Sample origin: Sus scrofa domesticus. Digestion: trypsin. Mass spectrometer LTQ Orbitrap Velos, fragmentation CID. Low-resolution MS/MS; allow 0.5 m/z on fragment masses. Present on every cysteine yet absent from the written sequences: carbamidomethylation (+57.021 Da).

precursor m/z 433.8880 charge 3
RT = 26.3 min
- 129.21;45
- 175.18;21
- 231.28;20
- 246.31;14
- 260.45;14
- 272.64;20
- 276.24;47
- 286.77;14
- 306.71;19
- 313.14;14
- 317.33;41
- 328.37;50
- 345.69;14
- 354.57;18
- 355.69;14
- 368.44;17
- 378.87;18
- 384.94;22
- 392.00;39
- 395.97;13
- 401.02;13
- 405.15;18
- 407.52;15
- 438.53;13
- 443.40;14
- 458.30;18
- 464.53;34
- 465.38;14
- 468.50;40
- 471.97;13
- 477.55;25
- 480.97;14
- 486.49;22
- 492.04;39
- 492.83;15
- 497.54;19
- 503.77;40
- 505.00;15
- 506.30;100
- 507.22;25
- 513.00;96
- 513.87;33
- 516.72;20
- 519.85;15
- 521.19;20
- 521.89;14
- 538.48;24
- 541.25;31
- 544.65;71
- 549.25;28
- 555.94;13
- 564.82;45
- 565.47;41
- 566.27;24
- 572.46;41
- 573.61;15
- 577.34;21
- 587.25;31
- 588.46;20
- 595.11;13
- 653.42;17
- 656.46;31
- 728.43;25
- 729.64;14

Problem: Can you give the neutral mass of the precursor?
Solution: The expression (m/z − 1.00728) × 3 evaluates to 1298.642 Da.

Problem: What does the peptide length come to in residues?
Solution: Residues: 11.

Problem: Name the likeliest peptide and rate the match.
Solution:
1. FKAPQYTM[+15.9949]AAR 99%

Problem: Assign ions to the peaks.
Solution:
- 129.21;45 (unknown)
- 175.18;21 (y1)
- 231.28;20 (unknown)
- 246.31;14 (y2)
- 260.45;14 (unknown)
- 272.64;20 (unknown)
- 276.24;47 (b2)
- 286.77;14 (b5^2)
- 306.71;19 (unknown)
- 313.14;14 (unknown)
- 317.33;41 (y3)
- 328.37;50 (unknown)
- 345.69;14 (unknown)
- 354.57;18 (unknown)
- 355.69;14 (unknown)
- 368.44;17 (b6^2)
- 378.87;18 (unknown)
- 384.94;22 (unknown)
- 392.00;39 (unknown)
- 395.97;13 (unknown)
- 401.02;13 (unknown)
- 405.15;18 (unknown)
- 407.52;15 (unknown)
- 438.53;13 (unknown)
- 443.40;14 (unknown)
- 458.30;18 (unknown)
- 464.53;34 (y4)
- 465.38;14 (y4 isotope)
- 468.50;40 (unknown)
- 471.97;13 (unknown)
- 477.55;25 (y8^2)
- 480.97;14 (unknown)
- 486.49;22 (unknown)
- 492.04;39 (unknown)
- 492.83;15 (unknown)
- 497.54;19 (unknown)
- 503.77;40 (unknown)
- 505.00;15 (unknown)
- 506.30;100 (unknown)
- 507.22;25 (unknown)
- 513.00;96 (y9^2)
- 513.87;33 (unknown)
- 516.72;20 (unknown)
- 519.85;15 (unknown)
- 521.19;20 (unknown)
- 521.89;14 (unknown)
- 538.48;24 (unknown)
- 541.25;31 (unknown)
- 544.65;71 (unknown)
- 549.25;28 (unknown)
- 555.94;13 (unknown)
- 564.82;45 (unknown)
- 565.47;41 (y5)
- 566.27;24 (unknown)
- 572.46;41 (b5)
- 573.61;15 (b5 isotope)
- 577.34;21 (unknown)
- 587.25;31 (unknown)
- 588.46;20 (unknown)
- 595.11;13 (unknown)
- 653.42;17 (unknown)
- 656.46;31 (unknown)
- 728.43;25 (y6)
- 729.64;14 (unknown)

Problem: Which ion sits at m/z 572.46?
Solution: It is b5 at m/z 572.46: the first 5 residues (FKAPQ), charge 1+.

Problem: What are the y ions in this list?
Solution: y1, y2, y3, y4, y5, y6, y8 and y9.

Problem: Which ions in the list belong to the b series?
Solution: b2, b5 and b6.